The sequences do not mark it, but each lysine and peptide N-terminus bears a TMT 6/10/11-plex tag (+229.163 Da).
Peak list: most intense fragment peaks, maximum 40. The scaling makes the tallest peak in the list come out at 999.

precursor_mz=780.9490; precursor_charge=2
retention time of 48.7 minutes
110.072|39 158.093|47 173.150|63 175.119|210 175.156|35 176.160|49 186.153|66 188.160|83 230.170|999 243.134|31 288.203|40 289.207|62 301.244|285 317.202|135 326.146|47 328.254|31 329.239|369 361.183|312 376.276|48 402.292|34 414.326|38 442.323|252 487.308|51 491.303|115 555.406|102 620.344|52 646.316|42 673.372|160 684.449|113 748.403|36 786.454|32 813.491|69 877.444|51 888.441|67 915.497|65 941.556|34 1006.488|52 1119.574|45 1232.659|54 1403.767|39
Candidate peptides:
- VLLEEQEKD (99%)
Precursor error: +1.4 ppm; Intensity explained: 60%; Cleavages seen: 7 of 8; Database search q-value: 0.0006; Measured neutral mass: 1559.883 Da; Residues whose order the peaks leave open: K8-D9
Interpreted peaks:
491.303 y2
620.344 y3
748.403 y4
877.444 y5
1006.488 y6
1119.574 y7
1232.659 y8
329.239 b1
442.323 b2
555.406 b3
684.449 b4
813.491 b5
941.556 b6
301.244 a1
414.326 a2
230.170 cleaved tag

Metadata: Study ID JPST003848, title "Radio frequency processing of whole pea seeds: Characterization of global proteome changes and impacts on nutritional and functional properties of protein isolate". Sample source (organism): Lathyrus oleraceus subsp. oleraceus. Recorded for this sample: material: seed protein isolate. Enzymatic digestion was performed using trypsin. Acquisition: HCD on Q Exactive.